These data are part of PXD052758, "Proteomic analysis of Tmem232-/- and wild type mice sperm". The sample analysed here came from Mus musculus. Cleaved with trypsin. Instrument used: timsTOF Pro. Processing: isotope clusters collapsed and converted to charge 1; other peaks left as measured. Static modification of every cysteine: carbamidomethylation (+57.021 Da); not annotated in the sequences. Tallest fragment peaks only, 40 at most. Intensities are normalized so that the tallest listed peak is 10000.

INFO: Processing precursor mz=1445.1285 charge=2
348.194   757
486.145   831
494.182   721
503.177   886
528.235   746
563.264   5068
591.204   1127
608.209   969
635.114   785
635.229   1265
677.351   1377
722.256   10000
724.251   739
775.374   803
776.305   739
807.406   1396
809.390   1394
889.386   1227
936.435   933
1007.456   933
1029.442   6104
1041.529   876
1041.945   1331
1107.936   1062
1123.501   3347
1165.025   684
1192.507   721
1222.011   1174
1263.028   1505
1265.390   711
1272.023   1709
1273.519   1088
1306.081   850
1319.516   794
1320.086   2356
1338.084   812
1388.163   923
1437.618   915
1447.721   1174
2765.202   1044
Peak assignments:
b(4)-H2O	503.177
y(5)	563.264
b(5)	635.229
b(6)	722.256
y(7)	807.406
y(8)	936.435
y(9)	1007.456
b(9)	1029.442
b(10)	1192.507
First choice: CCSINSPPLYCSSQIDAEMIDTLQS
Estimated confidence: 90%
PTMs: only the fixed ones
Chemical formula: C118H189N31O45S4
Monoisotopic mass: 2888.2337 Da
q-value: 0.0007
Protein: Vitamin D-binding protein (Gc, P21614)
Location: 452-476
Species: Mus musculus
Precursor neutral mass: 2888.242 Da
Stretches of unproven order: C1-N5, P7-L9, C11-D16, M19-I20, D21-S25